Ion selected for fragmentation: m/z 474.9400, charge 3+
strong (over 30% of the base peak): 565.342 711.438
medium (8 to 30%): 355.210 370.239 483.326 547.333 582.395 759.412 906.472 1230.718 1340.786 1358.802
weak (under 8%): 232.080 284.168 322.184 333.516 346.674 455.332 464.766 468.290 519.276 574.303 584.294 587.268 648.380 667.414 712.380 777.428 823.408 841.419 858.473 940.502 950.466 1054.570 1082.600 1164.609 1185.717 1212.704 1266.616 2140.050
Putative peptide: KLQLVEM(+15.99)PLAHK (prob. 0.99)
Modifications: oxidation on M7
Formula: C64H111N17O17S
Theoretical neutral mass: 1421.8065 Da
Cleavages seen: 8 of 11
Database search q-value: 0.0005
Precursor neutral mass: 1421.798 Da
Residues the ladder does not order: K1-Q3, H11-K12
Assigned peaks: 284.17 (y2), 322.18 (int. LAH), 355.21 (y3), 370.24 (b3), 455.33 (a4), 468.29 (y4), 483.33 (b4), 565.34 (y5), 582.40 (b5), 648.38 (y6-CH4SO), 711.44 (b6), 712.38 (y6), 823.41 (y7-H2O), 841.42 (y7), 858.47 (b7), 940.50 (y8), 1164.61 (y10-NH3), 1212.70 (b11-CH4SO), 1230.72 (y11-CH4SO)

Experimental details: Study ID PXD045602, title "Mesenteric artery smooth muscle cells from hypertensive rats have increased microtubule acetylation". The sample comes from Rattus norvegicus. Sample details: material: mesenteric artery; extract: anti-acetylated tubulin immunoprecipitation, trypsin and Glu-C digest. Digestion: trypsin. Measurements were performed with timsTOF Pro as the instrument. Fragment peaks have been charge-reduced to 1+ wherever their charge could be determined.